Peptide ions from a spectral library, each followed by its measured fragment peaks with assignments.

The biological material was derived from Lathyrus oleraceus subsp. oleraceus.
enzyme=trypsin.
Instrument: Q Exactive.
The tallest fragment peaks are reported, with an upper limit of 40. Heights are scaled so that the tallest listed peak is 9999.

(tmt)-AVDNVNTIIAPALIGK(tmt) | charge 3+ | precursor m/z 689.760
120.081	458
141.102	1731 <internal AP-CO>
169.097	4841 <internal AP>
198.087	2197 <internal NT-H2O>
199.180	519
216.098	901 <internal NT>
230.170	4074 <whole tag>
240.134	860 <internal APA>
253.249	5414
255.254	4741
257.261	3488
259.268	2088
282.181	2876 <internal IAP>
301.207	1457 <b1>
353.218	657 <internal IAPA>
376.275	2907 <y1>
400.275	1335 <b2>
433.297	9633 <y2>
489.360	553
515.303	4480 <b3>
546.381	5517 <y3>
601.351	532 <a4>
629.345	9423 <b4>
659.465	2788 <y4>
700.419	2379 <a5>
728.414	8559 <b5>
730.502	1499 <y5>
827.555	5790 <y6>
842.456	4304 <b6>
897.504	601
898.591	1124 <y7>
899.484	1434
908.479	1117
915.508	940 <a7>
925.494	9999 <b7-H2O>
943.504	8070 <b7>
1010.589	1428
1038.577	1643 <b8-H2O>
1056.588	1178 <b8>
1169.673	533 <b9>
How sure: firm